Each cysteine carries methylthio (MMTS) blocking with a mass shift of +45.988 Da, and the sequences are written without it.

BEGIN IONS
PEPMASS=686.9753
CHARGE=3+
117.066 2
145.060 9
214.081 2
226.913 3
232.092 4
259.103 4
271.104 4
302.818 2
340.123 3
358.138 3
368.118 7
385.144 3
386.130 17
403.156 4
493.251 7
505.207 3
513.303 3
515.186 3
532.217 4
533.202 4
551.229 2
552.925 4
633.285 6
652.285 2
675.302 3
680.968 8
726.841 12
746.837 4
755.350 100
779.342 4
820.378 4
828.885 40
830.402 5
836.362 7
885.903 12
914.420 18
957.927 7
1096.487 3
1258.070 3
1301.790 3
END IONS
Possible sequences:
* GSSRSSTPKGDMSAVNDESF 60%
Observed mass: 2057.904 Da
Ion assignments: 836.36 is y16++, 914.42 is y17++ +R, 957.93 is y18++ +S, 145.06 is b2+ +GS, 232.09 is b3+ +S, 675.30 is b14++, 214.08 is b3-H2O+, 117.07 is a2+, 680.97 is parent-H2O+++

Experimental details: Sample organism: Homo sapiens. Sample details: strain: HEK293T; material: whole-cell lysate; extract: none (whole-cell digest); pool: Control-PEROXO and HA-PEROXO cells combined, high pH fractionated. Cleavage enzyme: trypsin. Mass spectrometer used: Q Exactive HF-X.